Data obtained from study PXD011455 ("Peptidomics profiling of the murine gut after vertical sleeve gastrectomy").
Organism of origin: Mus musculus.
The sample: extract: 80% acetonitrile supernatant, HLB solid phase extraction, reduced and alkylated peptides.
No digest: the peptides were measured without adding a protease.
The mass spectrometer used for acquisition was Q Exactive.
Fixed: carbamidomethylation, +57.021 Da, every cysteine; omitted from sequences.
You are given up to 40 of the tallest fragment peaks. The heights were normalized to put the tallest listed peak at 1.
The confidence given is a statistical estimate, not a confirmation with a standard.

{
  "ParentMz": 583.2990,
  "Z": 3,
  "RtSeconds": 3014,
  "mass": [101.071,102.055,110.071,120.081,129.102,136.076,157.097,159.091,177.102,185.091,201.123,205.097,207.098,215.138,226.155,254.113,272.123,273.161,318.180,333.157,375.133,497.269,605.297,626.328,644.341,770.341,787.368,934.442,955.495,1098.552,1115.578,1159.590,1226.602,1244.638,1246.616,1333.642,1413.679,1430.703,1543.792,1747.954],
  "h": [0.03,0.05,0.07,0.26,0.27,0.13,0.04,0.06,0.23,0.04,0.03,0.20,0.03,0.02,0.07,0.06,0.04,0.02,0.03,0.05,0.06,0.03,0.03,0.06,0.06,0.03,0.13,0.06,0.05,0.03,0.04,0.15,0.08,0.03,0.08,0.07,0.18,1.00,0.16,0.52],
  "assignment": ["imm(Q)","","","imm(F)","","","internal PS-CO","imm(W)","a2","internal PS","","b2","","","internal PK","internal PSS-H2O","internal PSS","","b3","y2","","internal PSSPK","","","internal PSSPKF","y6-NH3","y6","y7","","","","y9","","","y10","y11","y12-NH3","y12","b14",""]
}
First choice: GFIPSSPKFPKDNQW - firm, 99%
Mods: none | Chemical formula: C83H118N20O22 | Calculated monoisotopic mass: 1746.8730 Da | Intensity explained: 67% | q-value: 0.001 | Taxon: Mus musculus